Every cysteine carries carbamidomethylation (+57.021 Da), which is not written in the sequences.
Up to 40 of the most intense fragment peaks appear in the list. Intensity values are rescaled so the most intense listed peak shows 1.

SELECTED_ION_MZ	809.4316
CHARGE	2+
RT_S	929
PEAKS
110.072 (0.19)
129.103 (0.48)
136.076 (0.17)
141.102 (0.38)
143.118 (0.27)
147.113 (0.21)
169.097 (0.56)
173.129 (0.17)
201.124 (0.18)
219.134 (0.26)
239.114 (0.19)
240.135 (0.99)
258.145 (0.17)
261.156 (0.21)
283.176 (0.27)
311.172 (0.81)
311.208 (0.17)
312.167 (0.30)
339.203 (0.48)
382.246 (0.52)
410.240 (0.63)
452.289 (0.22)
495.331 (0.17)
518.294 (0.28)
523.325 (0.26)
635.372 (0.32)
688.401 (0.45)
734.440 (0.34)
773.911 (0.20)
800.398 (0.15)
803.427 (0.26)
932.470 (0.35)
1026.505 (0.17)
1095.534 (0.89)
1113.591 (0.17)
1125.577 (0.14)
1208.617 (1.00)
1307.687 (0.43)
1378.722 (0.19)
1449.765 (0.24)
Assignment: APAAVLYEDGLKENK (high, 99%)
Modified residues: none; Calculated mass: 1616.8410 Da; Bonds covered: 12 of 14; Precursor neutral mass: 1616.849 Da; Specificity: one end was not made by the enzyme
Peak annotations:
147.113  y1+ +K
261.156  y2+ +N
518.294  y4+ +KE
688.401  y6+ +GL
803.427  y7+ +D
932.470  y8+ +E
1095.534  y9+ +Y
1208.617  y10+ +L
1307.687  y11+ +V
1378.722  y12+ +A
1449.765  y13+ +A
773.911  y14++ +P
169.097  b2+ +AP
240.135  b3+ +A
311.172  b4+ +A
410.240  b5+ +V
523.325  b6+ +L
129.103  y1-H2O+
141.102  a2+
283.176  a4+
382.246  a5+
495.331  a6+
258.145  int. KE
339.203  int. PAAV
452.289  int. PAAVL
136.076  Y immonium

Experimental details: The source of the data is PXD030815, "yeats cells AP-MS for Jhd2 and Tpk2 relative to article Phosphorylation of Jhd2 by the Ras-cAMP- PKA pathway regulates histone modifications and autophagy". Organism: Saccharomyces cerevisiae. The peptides come from proteins digested with trypsin. Fragmentation by HCD; spectra measured on Q Exactive HF.